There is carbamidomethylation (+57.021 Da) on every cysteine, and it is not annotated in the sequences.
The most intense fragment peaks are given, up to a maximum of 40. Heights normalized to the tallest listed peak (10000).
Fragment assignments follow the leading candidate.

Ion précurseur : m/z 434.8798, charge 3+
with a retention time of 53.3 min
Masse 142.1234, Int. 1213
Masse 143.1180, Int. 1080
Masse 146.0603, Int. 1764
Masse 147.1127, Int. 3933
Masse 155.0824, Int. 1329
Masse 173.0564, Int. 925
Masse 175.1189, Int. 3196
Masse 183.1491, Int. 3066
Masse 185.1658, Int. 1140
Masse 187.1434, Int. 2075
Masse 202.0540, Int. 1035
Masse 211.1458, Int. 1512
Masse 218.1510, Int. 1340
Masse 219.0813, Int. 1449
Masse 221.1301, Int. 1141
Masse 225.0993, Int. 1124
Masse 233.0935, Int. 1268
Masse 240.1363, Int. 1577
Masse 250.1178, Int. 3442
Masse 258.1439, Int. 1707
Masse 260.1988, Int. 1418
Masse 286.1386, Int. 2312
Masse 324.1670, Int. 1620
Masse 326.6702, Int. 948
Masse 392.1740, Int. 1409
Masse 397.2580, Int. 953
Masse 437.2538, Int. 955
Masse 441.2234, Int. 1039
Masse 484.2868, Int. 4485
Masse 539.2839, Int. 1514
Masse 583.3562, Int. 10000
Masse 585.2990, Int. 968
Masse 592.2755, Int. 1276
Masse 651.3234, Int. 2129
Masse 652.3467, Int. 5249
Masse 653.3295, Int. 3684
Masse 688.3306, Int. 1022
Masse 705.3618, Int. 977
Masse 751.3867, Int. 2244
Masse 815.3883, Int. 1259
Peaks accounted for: y1 at 175.1189, y3 at 441.2234, y6 at 815.3883, y5-NH3 at 651.3234, y6-CH4SO at 751.3867, a2 at 250.1178
Leading candidate: NYPIM[Oxidation]NLHER
Estimated probability: 90%
Close rivals: -
Theoretical neutral mass: 1301.6187 Da | Precursor mass error: -0.8 ppm | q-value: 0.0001 | Stretches of unproven order: N1-I4, M5-L7, H8-E9

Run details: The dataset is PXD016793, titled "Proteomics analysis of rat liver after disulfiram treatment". The sample was obtained from Rattus norvegicus. Conditions of this sample: strain: Sprague-Dawley; material: liver; treatment: disulfiram; dose: 100 mg/kg body weight; medium: standard diet; time: 12 weeks. Cleavage enzyme: trypsin. Peptides were fragmented with HCD and the spectra were recorded on Q Exactive.